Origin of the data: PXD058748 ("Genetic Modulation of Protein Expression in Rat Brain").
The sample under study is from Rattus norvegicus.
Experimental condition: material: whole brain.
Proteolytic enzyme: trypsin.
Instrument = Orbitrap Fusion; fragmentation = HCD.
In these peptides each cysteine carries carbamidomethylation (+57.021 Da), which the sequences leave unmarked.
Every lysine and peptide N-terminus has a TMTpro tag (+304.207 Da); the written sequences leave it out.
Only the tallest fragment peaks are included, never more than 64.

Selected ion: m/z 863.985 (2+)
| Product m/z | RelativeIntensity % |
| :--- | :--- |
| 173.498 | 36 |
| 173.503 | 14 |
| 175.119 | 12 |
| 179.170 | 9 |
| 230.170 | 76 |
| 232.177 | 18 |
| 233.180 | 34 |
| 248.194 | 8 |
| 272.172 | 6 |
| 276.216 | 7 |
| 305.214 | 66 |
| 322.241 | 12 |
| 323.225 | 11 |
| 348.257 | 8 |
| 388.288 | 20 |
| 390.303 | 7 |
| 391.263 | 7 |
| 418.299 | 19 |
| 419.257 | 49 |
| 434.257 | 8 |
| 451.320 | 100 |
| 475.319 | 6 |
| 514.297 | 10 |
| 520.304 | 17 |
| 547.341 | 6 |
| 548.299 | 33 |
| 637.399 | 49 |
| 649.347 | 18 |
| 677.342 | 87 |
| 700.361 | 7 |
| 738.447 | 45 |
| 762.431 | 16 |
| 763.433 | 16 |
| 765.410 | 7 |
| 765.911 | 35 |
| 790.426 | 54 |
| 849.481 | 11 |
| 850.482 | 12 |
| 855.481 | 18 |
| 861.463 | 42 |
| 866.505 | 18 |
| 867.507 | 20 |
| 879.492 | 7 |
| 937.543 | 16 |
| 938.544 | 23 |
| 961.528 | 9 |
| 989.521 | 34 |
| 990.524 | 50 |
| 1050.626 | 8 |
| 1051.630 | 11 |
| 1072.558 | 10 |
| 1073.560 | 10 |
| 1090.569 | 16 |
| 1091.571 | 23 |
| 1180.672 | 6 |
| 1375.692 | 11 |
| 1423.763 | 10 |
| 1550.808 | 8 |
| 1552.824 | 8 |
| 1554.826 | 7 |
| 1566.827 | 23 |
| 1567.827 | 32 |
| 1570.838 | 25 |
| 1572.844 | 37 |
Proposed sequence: NEELAQTWK
Certainty: 99%
Mods: only the fixed ones | Molecular formula: C65[13C]14H125N15[15N]4O23 | Bonds covered: 8 of 8 | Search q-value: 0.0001 | Source protein: Nuclear protein localization protein 4 homolog (Nploc4, Q9ES54) | Protein positions: 536-544 | Taxon: Rattus norvegicus | Order taken from the database: none
Labelled peaks:
451.320	y1 +K
637.399	y2 +W
738.447	y3 +T
866.505	y4 +Q
937.543	y5 +A
1050.626	y6 +L
419.257	b1 +N
548.299	b2 +E
677.342	b3 +E
790.426	b4 +L
861.463	b5 +A
989.521	b6 +Q
1090.569	b7 +T
849.481	y4-NH3
1072.558	b7-H2O
391.263	a1
520.304	a2
649.347	a3
762.431	a4
961.528	a6
305.214	tag ion
867.507	y4 isotope
1051.630	y6 isotope
1073.560	b7-H2O isotope